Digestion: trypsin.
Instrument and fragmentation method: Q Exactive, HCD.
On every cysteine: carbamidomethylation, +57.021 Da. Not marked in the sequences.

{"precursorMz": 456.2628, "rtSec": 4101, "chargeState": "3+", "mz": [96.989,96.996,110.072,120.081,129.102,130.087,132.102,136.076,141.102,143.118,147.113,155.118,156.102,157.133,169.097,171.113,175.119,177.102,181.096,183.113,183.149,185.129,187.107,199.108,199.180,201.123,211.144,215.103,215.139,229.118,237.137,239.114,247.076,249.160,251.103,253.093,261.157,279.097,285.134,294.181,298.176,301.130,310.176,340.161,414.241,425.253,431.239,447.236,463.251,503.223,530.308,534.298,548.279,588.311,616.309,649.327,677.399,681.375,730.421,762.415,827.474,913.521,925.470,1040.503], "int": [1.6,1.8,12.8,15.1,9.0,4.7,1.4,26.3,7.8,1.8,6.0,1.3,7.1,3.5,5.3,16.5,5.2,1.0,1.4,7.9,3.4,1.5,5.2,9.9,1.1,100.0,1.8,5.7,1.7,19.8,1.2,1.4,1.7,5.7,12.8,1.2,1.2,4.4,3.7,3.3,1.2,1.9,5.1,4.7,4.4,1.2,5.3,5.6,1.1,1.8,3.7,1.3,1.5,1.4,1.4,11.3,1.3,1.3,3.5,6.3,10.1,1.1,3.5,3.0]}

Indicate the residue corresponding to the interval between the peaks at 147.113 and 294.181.
The two peaks differ by 147.068; this matches phenylalanine (F), residue mass 147.068.

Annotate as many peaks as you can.
147.113 [y1]; 294.181 [y2]; 431.239 [y3]; 530.308 [y4]; 730.421 [y6]; 827.474 [y7]; 414.241 [y7++]; 229.118 [b2]; 129.102 [y1-H2O]; 130.087 [y1-NH3]; 201.123 [a2]; 171.113 [int. PT-CO]; 181.096 [int. PT-H2O]; 183.149 [int. LP-CO]; 199.108 [int. PT]; 211.144 [int. LP]; 237.137 [int. VH]; 285.134 [int. HF]; 298.176 [int. PTV]; 681.375 [int. PTVVHF]; 110.072 [imm H]; 120.081 [imm F]

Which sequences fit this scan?
DILPTPTVVHFK, probability 0.99

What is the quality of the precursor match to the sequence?
The m/z calculates to 456.2625, so the error is +0.7 ppm.

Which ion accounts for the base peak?
Identity of m/z 201.123: a2 - the first 2 residues (DI), charge 1+, minus CO.